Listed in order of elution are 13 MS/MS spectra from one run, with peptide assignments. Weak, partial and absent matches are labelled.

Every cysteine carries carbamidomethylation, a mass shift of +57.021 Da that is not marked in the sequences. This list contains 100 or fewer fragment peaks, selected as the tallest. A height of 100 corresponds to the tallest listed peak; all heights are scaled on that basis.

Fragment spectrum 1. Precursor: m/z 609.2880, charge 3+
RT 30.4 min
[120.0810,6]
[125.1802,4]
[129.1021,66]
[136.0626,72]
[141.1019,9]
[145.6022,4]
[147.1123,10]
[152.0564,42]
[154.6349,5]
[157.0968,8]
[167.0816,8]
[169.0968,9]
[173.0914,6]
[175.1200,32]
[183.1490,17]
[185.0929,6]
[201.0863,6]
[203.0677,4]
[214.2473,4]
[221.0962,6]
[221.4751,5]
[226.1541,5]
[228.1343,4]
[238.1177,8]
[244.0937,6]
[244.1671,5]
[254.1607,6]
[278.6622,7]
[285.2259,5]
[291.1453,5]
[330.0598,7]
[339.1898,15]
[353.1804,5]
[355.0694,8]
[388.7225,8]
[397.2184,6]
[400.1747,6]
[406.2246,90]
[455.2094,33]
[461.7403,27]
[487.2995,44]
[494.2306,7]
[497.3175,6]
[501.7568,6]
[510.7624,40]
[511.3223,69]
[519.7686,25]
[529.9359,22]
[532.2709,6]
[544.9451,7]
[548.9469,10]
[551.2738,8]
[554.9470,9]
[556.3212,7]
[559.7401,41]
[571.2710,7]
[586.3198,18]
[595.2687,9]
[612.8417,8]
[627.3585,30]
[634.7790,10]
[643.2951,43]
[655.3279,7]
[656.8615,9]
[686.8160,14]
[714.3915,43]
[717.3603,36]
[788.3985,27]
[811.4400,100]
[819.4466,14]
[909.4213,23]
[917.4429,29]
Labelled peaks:
* 811.4400 = y8-H3PO4
* 406.2246 = y8-H3PO4++
* 487.2995 = y4
* 714.3915 = y7-H3PO4
* 717.3603 = b7
* 455.2094 = y8++
* 175.1200 = y1
* 627.3585 = y6-H3PO4
* 917.4429 = b9
* 788.3985 = b8
* 909.4213 = y8
* 586.3198 = b6
* 157.0968 = int(PS-CO)
* 167.0816 = int(PS-H2O)
* 556.3212 = y5-H3PO4
* 278.6622 = y5-H3PO4++
* 201.0863 = int(AE)
* 185.0929 = int(PS)
* 173.0914 = int(AE-CO)
* 244.0937 = int(DAG)
Proposed peptides:
  KIDAGTMAEPSAS[Phospho]PSKR (confidence 99%)
Calculated mass: 1824.8441 Da; Error: -1.1 ppm; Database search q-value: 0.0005; Residues the ladder does not order: K1-T6, P10-S13, P14-K16

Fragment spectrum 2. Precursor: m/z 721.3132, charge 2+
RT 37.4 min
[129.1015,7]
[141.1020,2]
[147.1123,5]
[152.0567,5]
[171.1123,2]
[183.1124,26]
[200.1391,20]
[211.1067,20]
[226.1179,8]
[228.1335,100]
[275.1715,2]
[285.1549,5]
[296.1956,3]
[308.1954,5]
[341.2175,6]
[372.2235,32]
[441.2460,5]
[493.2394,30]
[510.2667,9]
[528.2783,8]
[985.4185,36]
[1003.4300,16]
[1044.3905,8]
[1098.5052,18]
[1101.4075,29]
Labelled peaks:
* 228.1335 = b2
* 372.2235 = y3
* 1101.4075 = y10
* 200.1391 = a2
* 211.1067 = b2-NH3
* 1003.4300 = y10-H3PO4
* 226.1179 = int(PQ)
* 1044.3905 = y9
* 528.2783 = y5-H3PO4
* 129.1015 = y1-H2O
* 341.2175 = b3
* 147.1123 = y1
* 285.1549 = int(NLG)
* 441.2460 = y4-H3PO4
* 171.1123 = int(LG)
* 275.1715 = y2
Proposed peptides:
  LNLGTDSDSS[Phospho]PQK (confidence 90%)
  LNLGTDSDS[Phospho]SPQK (confidence 5%)
Calculated mass: 1440.6134 Da; Error: -1.1 ppm; Residues the ladder does not order: L1-N2, T5-S10

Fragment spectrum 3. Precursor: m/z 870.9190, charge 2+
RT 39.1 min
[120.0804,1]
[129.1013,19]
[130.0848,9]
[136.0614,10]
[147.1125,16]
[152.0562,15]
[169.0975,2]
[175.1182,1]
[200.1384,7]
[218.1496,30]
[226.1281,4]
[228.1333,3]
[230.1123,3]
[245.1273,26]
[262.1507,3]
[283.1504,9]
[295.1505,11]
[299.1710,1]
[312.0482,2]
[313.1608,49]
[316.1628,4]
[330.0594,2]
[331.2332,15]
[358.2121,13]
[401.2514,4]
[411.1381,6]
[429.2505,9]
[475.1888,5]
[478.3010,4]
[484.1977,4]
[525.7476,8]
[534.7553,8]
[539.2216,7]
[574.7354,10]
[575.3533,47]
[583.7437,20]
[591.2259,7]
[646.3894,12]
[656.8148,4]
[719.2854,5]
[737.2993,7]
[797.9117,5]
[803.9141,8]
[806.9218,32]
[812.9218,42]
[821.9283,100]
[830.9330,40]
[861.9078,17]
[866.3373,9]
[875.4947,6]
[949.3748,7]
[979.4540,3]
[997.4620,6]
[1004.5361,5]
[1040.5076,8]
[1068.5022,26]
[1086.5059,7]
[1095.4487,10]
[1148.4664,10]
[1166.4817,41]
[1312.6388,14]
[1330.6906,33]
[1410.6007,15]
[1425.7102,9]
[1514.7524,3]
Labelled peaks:
* 821.9283 = precursor-H3PO4++
* 313.1608 = b3-H3PO4
* 575.3533 = y5
* 1166.4817 = b10
* 1330.6906 = y12
* 218.1496 = y2
* 1068.5022 = b10-H3PO4
* 245.1273 = int(PF)
* 583.7437 = b10++
* 129.1013 = y1-H2O
* 861.9078 = precursor-H2O++
* 147.1125 = y1
* 331.2332 = y3
* 1410.6007 = b12
* 358.2121 = int(PFI)
* 646.3894 = y6
* 574.7354 = b10-H2O++
* 1095.4487 = b9
* 1148.4664 = b10-H2O
* 866.3373 = b7
* 1425.7102 = b13-H3PO4
* 429.2505 = y8-H2O++
* 130.0848 = y1-NH3
* 534.7553 = b10-H3PO4++
* 200.1384 = y2-H2O
* 949.3748 = b8-H2O
* 539.2216 = b9-H2O++
* 591.2259 = b5-H2O
* 737.2993 = b6
* 997.4620 = b9-H3PO4
* 875.4947 = y8
* 411.1381 = b3
* 719.2854 = b6-H2O
* 1004.5361 = y9
* 475.1888 = b8-H2O++
* 316.1628 = int(APF)
* 478.3010 = y4
* 226.1281 = b2-H2O
* 656.8148 = b12-H3PO4++
* 484.1977 = b8++
* 230.1123 = int(TQ)
* 169.0975 = int(AP)
* 120.0804 = Imm-F
Proposed peptides:
  RSS[Phospho]PTQETQAPFIAK (confidence 70%)
  RS[Phospho]SPTQETQAPFIAK (confidence 25%)

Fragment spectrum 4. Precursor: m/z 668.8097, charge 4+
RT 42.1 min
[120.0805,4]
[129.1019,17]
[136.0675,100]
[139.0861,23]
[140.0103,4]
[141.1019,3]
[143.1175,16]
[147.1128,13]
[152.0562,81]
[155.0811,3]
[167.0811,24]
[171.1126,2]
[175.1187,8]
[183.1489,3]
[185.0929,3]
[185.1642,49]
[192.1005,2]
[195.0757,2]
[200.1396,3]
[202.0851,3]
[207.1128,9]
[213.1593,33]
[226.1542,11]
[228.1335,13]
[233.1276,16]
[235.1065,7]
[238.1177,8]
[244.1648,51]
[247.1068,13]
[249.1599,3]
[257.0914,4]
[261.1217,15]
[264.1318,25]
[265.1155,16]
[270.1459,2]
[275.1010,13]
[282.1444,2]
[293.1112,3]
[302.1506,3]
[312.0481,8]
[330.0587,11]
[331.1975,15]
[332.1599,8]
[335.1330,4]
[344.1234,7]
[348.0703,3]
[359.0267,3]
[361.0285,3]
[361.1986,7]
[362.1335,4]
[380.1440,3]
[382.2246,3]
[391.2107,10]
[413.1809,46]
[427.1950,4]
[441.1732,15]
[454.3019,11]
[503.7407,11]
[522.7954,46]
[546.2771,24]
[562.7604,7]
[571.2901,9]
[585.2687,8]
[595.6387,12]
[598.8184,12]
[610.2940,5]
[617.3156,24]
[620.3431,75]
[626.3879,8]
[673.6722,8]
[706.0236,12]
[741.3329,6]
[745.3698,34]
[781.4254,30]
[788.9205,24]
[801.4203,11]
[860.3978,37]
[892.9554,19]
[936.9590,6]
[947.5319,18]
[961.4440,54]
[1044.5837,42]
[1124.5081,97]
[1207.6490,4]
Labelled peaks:
* 244.1648 = y2
* 522.7954 = y10++
* 1044.5837 = y10
* 892.9554 = y16++
* 947.5319 = y9
* 129.1019 = y1-H2O
* 265.1155 = a2
* 147.1128 = y1
* 275.1010 = b2-H2O
* 595.6387 = y16+++
* 226.1542 = y2-H2O
* 454.3019 = y4
* 626.3879 = y6
* 1207.6490 = y11
* 362.1335 = b3-H2O
* 382.2246 = y7++
* 293.1112 = b2
* 380.1440 = b3
Proposed peptides:
  EYSPPY[Phospho]APSHQQYPPSHATPLPK (confidence 95%)
Calculated mass: 2671.2108 Da; Error: -0.4 ppm; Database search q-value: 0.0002; Residues the ladder does not order: E1-Y2, P4-A7, P8-Q12, P15-S16, A18-T19, P20-L21

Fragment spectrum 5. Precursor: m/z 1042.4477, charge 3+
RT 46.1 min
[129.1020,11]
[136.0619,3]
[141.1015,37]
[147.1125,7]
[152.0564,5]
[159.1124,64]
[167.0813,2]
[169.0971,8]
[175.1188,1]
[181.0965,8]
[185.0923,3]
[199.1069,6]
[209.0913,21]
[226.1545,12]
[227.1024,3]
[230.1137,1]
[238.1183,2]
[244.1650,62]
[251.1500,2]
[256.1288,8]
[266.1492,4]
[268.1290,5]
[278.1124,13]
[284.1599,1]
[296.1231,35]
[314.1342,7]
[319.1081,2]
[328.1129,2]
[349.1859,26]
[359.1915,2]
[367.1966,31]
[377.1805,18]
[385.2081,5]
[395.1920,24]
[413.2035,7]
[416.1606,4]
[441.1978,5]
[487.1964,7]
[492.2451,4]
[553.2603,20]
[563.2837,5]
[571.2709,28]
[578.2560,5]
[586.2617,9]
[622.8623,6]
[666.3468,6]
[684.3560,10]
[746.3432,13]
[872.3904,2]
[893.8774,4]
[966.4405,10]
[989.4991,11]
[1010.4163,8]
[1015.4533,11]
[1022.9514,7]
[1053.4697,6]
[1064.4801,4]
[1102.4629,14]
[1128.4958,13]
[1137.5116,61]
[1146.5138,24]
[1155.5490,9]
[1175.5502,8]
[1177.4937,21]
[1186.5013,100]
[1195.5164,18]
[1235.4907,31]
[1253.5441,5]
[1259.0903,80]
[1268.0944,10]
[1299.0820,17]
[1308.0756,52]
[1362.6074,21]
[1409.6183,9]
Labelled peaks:
* 244.1650 = y2
* 1308.0756 = y24-H3PO4++
* 296.1231 = b3-H2O
* 571.2709 = y5
* 395.1920 = b4-H2O
* 209.0913 = b2-H2O
* 553.2603 = y5-H2O
* 226.1545 = y2-H2O
* 129.1020 = y1-H2O
* 989.4991 = y9
* 1015.4533 = y18-H3PO4++
* 684.3560 = y6
* 586.2617 = int(PASCAV)
* 256.1288 = int(PAS)
* 487.1964 = int(PASCA)
* 147.1125 = y1
* 413.2035 = b4
* 314.1342 = b3
* 199.1069 = a2
* 666.3468 = y6-H2O
* 385.2081 = a4
* 563.2837 = b6-H2O
* 1253.5441 = y11
* 441.1978 = int(LPDD)
* 492.2451 = b5-H2O
* 416.1606 = int(PASC)
* 266.1492 = int(PSV-H2O)
* 227.1024 = b2
* 359.1915 = y3
* 328.1129 = int(PDD)
* 238.1183 = int(PAS-H2O)
* 319.1081 = int(ASC)
* 284.1599 = int(PSV)
Proposed peptides:
  EPSVPASCAVSATYERS[Phospho]PS[Phospho]PAHLPDDPK (confidence 55%)
  EPSVPASCAVS[Phospho]ATYERSPS[Phospho]PAHLPDDPK (confidence 15%)
  EPSVPASCAVSATY[Phospho]ERSPS[Phospho]PAHLPDDPK (confidence 5%)

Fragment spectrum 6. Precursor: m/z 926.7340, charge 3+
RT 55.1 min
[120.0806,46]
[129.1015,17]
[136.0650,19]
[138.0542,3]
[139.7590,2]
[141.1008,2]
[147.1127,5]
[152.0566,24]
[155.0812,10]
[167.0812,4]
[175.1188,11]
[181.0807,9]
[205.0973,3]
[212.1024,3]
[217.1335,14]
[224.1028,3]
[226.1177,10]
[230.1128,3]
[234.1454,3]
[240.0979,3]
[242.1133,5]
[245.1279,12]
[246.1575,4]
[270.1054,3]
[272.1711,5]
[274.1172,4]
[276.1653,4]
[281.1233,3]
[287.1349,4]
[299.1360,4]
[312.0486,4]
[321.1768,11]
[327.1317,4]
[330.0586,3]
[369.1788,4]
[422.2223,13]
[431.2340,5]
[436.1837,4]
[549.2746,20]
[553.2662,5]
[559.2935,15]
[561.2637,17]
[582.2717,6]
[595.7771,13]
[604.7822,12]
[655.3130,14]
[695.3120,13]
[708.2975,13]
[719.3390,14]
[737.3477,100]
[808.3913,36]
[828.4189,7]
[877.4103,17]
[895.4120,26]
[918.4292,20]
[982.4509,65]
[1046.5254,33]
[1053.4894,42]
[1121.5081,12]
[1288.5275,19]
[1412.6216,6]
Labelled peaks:
* 737.3477 = y7
* 982.4509 = y10
* 120.0806 = Imm-F
* 1053.4894 = y11
* 808.3913 = y8
* 895.4120 = y9
* 549.2746 = b5-H2O
* 1288.5275 = b11-H2O
* 877.4103 = y9-H2O
* 129.1015 = y1-H2O
* 217.1335 = a2
* 719.3390 = y7-H2O
* 422.2223 = y4
* 245.1279 = b2
* 321.1768 = y3
* 226.1177 = int(PQ)
* 582.2717 = y12-H2O++
* 147.1127 = y1
* 553.2662 = y5
* 287.1349 = int(SQA)
* 369.1788 = y7++
* 234.1454 = y2
* 205.0973 = int(FG)
Proposed peptides:
  FPPPQELS[Phospho]QDSFGSQASSAPSMTSSK (confidence 75%)
  FPPPQELSQDS[Phospho]FGSQASSAPSMTSSK (confidence 20%)

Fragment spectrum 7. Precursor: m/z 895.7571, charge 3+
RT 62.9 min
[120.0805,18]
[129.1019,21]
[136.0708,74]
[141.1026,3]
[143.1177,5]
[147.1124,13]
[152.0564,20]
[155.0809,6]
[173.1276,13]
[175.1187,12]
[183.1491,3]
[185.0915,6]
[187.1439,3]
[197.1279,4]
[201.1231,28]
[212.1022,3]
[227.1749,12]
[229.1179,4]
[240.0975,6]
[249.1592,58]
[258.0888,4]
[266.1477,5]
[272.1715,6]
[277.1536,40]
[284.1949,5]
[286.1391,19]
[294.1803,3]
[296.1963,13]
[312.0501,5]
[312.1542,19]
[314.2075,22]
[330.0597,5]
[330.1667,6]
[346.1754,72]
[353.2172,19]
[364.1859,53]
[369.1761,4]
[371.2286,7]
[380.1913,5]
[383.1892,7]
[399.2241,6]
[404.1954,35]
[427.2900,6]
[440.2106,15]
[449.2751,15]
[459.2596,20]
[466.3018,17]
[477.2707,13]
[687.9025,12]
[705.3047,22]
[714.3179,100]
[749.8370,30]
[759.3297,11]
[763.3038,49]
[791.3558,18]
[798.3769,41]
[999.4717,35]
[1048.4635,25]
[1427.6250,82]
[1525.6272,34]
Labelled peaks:
* 714.3179 = y13-H3PO4++
* 1427.6250 = y13-H3PO4
* 346.1754 = b3-H2O
* 249.1592 = a2
* 364.1859 = b3
* 763.3038 = y13++
* 277.1536 = b2
* 999.4717 = y19-H3PO4++
* 404.1954 = y3
* 749.8370 = y14-H3PO4++
* 201.1231 = int(SL)
* 1048.4635 = y19++
* 314.2075 = int(SLL)
* 129.1019 = y1-H2O
* 459.2596 = b4-H2O
* 286.1391 = int(GID)
* 312.1542 = int(DLT-H2O)
* 449.2751 = a4
* 477.2707 = b4
* 296.1963 = int(SLL-H2O)
* 147.1124 = y1
* 173.1276 = int(SL-CO)
* 227.1749 = int(LL)
* 371.2286 = int(SLLG)
* 330.1667 = int(DLT)
* 185.0915 = int(PS)
* 399.2241 = int(LGID)
* 284.1949 = int(LLG)
* 258.0888 = int(PC)
* 229.1179 = int(ID)
Proposed peptides:
  LYSLLGIDLTAPSNNSSPRDS[Phospho]PCK (confidence 50%)
  LYSLLGIDLTAPSNNSS[Phospho]PRDSPCK (confidence 25%)
  LYSLLGIDLTAPSNNS[Phospho]SPRDSPCK (confidence 10%)

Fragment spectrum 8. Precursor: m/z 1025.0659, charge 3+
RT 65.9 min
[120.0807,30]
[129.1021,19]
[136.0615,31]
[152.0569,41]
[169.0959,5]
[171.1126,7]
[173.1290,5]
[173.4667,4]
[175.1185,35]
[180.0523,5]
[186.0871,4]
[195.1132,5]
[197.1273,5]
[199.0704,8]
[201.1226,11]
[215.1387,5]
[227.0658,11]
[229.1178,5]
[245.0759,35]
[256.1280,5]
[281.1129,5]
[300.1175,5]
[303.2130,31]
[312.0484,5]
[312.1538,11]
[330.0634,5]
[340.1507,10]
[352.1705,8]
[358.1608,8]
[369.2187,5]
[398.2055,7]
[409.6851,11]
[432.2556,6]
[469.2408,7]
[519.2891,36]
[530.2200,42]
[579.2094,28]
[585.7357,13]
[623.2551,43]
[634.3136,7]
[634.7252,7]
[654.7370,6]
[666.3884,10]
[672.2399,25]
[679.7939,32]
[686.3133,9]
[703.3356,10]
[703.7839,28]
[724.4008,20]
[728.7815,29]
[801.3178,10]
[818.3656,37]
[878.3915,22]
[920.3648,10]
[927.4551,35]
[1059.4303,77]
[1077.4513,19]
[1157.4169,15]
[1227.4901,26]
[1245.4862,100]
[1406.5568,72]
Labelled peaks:
* 1059.4303 = b9-H2O
* 1406.5568 = b12
* 530.2200 = b9-H2O++
* 818.3656 = y7-H3PO4
* 519.2891 = y4
* 175.1185 = y1
* 245.0759 = b2
* 303.2130 = y2
* 728.7815 = y13-H3PO4++
* 703.7839 = b12++
* 579.2094 = y10-H3PO4++
* 672.2399 = y12-H3PO4++
* 1157.4169 = y10-H3PO4
* 201.1226 = int(DL-CO)
* 227.0658 = b2-H2O
* 409.6851 = y7-H3PO4++
* 340.1507 = b3-H2O
* 703.3356 = y6-H3PO4
* 801.3178 = y6
* 352.1705 = y6-H3PO4++
* 358.1608 = b3
* 171.1126 = int(LG)
* 634.3136 = y5
* 432.2556 = y3
* 229.1178 = int(DL)
Proposed peptides:
  EDLESMDKEVDDILGEGS[Phospho]DDS[Phospho]DSEKR (confidence 99%)
Calculated mass: 3072.1680 Da; Error: +2.6 ppm; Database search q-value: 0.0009; Residues the ladder does not order: E1-D2, E4-D12, I13-D20

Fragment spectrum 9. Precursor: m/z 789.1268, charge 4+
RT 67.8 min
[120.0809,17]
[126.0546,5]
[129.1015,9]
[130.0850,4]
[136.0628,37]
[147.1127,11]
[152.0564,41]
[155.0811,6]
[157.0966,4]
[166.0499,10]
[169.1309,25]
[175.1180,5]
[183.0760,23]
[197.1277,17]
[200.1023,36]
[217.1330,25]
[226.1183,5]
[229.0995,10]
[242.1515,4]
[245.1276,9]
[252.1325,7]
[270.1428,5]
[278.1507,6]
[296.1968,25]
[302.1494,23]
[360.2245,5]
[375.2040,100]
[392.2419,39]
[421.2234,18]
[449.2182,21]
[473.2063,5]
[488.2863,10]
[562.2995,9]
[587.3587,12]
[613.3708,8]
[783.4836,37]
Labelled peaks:
* 375.2040 = y3
* 392.2419 = y7++
* 783.4836 = y7
* 200.1023 = b2
* 217.1330 = int(PF-CO)
* 296.1968 = int(PVV)
* 302.1494 = int(PFG)
* 183.0760 = b2-NH3
* 449.2182 = int(PFGF)
* 197.1277 = int(PV)
* 120.0809 = Imm-F
* 587.3587 = y5
* 147.1127 = y1
* 229.0995 = int(PM)
* 488.2863 = y4
* 129.1015 = y1-H2O
* 562.2995 = int(PFGFI)
* 245.1276 = int(PF)
* 278.1507 = y2
* 226.1183 = int(QP)
* 130.0850 = y1-NH3
Proposed peptides:
  AQPFGFIDSDTDAEEERIPAT[Phospho]PVVIPMK (confidence 40%)
  AQPFGFIDS[Phospho]DTDAEEERIPATPVVIPMK (confidence 30%)
  AQPFGFIDSDT[Phospho]DAEEERIPATPVVIPMK (confidence 15%)

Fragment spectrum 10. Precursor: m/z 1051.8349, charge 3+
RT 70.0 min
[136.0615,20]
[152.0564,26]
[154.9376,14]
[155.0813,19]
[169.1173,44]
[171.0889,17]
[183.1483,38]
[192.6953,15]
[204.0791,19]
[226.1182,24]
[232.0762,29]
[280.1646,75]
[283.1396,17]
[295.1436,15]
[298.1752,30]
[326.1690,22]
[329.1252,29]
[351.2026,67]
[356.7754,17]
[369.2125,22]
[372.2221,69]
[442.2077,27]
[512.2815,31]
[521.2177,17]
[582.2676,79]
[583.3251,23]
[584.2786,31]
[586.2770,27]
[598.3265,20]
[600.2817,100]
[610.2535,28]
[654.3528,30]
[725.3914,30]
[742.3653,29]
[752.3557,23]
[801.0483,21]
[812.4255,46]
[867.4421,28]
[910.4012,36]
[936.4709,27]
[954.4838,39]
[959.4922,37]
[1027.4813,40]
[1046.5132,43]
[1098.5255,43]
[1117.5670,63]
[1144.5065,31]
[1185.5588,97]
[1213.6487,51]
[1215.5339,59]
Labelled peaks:
* 600.2817 = b6
* 1185.5588 = b13
* 582.2676 = b6-H2O
* 280.1646 = int(PLS-H2O)
* 372.2221 = y3
* 1117.5670 = y12-H3PO4
* 1215.5339 = y12
* 812.4255 = y9-H3PO4
* 1098.5255 = b12
* 1046.5132 = y11-H3PO4
* 1027.4813 = b11
* 959.4922 = y10-H3PO4
* 910.4012 = y9
* 512.2815 = y5-H3PO4
* 1144.5065 = y11
* 654.3528 = y7-H3PO4
* 298.1752 = int(PLS)
* 725.3914 = y8-H3PO4
* 329.1252 = b3
* 232.0762 = b2
* 610.2535 = y5
* 442.2077 = b4
* 226.1182 = int(PQ)
* 583.3251 = y6-H3PO4
* 369.2125 = int(APLS)
* 204.0791 = a2
* 521.2177 = y4-H2O
Proposed peptides:
  CAPLSAPTSAAASPLSAAAATAASFSAAAAS[Phospho]PQK (confidence 90%)
Calculated mass: 3152.4849 Da; Error: -0.7 ppm; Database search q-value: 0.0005; Residues the ladder does not order: C1-A2, S5-A6, P7-A11, P14-A22, S24-F25, S26-A29, A30-S31, P32-K34

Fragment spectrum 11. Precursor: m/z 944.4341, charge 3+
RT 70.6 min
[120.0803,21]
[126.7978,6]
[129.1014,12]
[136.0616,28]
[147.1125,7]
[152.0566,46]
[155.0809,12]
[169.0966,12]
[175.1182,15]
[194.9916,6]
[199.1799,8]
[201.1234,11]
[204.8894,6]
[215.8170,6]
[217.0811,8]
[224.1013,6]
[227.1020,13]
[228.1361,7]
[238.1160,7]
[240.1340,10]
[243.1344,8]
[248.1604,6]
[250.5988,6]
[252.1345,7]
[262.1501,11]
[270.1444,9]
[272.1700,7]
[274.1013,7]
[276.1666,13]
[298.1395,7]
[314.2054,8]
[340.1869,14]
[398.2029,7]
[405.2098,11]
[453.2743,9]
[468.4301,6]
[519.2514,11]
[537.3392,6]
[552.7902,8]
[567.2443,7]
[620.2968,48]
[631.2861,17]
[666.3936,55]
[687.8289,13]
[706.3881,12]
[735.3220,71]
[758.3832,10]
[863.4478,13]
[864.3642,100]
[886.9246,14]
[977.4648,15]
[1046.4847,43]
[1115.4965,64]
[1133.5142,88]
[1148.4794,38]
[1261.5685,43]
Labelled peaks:
* 864.3642 = y7
* 1133.5142 = y10-H3PO4
* 735.3220 = y6
* 620.2968 = y5
* 1046.4847 = y9-H3PO4
* 1261.5685 = b12
* 1148.4794 = b11
* 175.1182 = y1
* 977.4648 = y8
* 340.1869 = int(PEL)
* 276.1666 = y2
* 227.1020 = int(PE)
* 405.2098 = y3
* 519.2514 = y4
* 201.1234 = b2
* 240.1340 = b3-H2O
* 453.2743 = int(PELL)
* 314.2054 = int(LIS)
* 217.0811 = int(ES)
* 243.1344 = int(EL)
* 274.1013 = int(SGE)
Proposed peptides:
  ISGESMESTPELLLISS[Phospho]LEDTNETR (confidence 85%)
  ISGESMESTPELLLIS[Phospho]SLEDTNETR (confidence 15%)
Calculated mass: 2830.2831 Da; Error: -0.9 ppm; Residues the ladder does not order: I1-S2, G3-E11, L13-S17

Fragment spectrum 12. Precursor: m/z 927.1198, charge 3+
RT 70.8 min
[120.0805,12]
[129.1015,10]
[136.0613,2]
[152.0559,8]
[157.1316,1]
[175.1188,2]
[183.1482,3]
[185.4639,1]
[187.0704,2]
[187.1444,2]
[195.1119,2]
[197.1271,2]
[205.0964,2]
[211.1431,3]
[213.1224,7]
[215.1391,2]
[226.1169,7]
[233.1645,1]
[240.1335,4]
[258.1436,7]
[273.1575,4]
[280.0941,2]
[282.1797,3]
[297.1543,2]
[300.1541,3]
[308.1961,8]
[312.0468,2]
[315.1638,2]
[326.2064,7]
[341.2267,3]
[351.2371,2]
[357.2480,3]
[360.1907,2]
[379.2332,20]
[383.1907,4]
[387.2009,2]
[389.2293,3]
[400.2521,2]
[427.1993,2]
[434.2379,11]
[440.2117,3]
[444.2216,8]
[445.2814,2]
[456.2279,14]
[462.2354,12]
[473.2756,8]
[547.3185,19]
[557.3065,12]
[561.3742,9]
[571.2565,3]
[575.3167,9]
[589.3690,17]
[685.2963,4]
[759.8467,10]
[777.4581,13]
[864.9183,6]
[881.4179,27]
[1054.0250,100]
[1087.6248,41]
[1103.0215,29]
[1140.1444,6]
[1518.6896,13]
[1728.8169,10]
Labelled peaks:
* 1054.0250 = y20-H3PO4++
* 1103.0215 = y20++
* 881.4179 = y8
* 379.2332 = int(PPLA)
* 547.3185 = a6
* 589.3690 = int(PPLAPL)
* 456.2279 = y4
* 1518.6896 = y14-H3PO4
* 557.3065 = b6-H2O
* 462.2354 = b5
* 120.0805 = Imm-F
* 434.2379 = a5
* 1728.8169 = y16-H3PO4
* 759.8467 = y14-H3PO4++
* 575.3167 = b6
* 308.1961 = int(LPP)
* 444.2216 = b5-H2O
* 226.1169 = int(PQ)
* 258.1436 = b3
* 864.9183 = y16-H3PO4++
* 685.2963 = y6
* 240.1335 = b3-H2O
* 183.1482 = int(LP-CO)
* 571.2565 = y5
* 211.1431 = int(LP)
* 282.1797 = int(PLA)
* 440.2117 = int(PQVD)
* 195.1119 = int(PP)
* 387.2009 = b4-H2O
* 197.1271 = int(PV)
* 205.0964 = int(FG)
* 175.1188 = y1
Proposed peptides:
  SGLFGLPPLAPLPQVDES[Phospho]PVNDSHGR (confidence 90%)
Calculated mass: 2778.3378 Da; Error: -0.1 ppm; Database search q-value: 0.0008; Residues the ladder does not order: S1-L3, F4-G5, P7-S18, P19-V20, S23-G25

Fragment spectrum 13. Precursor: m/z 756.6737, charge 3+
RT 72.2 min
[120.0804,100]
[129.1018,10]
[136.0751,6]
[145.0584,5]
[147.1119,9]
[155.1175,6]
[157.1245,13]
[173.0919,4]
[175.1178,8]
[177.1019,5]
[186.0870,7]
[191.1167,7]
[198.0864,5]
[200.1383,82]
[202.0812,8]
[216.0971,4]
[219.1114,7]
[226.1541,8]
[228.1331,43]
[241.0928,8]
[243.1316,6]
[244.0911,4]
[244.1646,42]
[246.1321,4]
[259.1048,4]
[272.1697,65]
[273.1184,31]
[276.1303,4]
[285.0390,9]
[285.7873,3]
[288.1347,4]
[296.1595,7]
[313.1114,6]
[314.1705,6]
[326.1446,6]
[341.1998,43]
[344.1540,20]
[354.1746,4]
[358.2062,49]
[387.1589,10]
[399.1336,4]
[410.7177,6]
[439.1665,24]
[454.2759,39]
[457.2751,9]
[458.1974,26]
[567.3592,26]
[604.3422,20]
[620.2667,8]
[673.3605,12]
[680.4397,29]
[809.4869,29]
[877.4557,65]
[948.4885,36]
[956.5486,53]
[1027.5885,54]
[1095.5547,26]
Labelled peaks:
* 120.0804 = Imm-F
* 200.1383 = a2
* 877.4557 = y8-H3PO4
* 358.2062 = y3
* 228.1331 = b2
* 244.1646 = y2
* 948.4885 = y9-H3PO4
* 1095.5547 = y10-H3PO4
* 604.3422 = y5
* 673.3605 = y6-H3PO4
* 129.1018 = y1-H2O
* 147.1119 = y1
* 457.2751 = y4
* 226.1541 = y2-H2O
* 219.1114 = int(AF)
* 191.1167 = int(AF-CO)
* 410.7177 = y7-H3PO4++
* 198.0864 = int(QS-H2O)
* 216.0971 = int(QS)
* 276.1303 = int(FAG)
* 244.0911 = int(DQ)
Proposed peptides:
  NLIDSMDQSAFAGFS[Phospho]FVNPK (confidence 99%)
Calculated mass: 2266.9970 Da; Error: +1.0 ppm; Residues the ladder does not order: N1-L2, I3-S15

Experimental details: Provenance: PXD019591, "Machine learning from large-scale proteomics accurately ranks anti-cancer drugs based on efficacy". The biological material was derived from Homo sapiens. Recorded for this sample: material: cancer cell line. Proteolysis was carried out with trypsin. Instrument = Q Exactive Plus.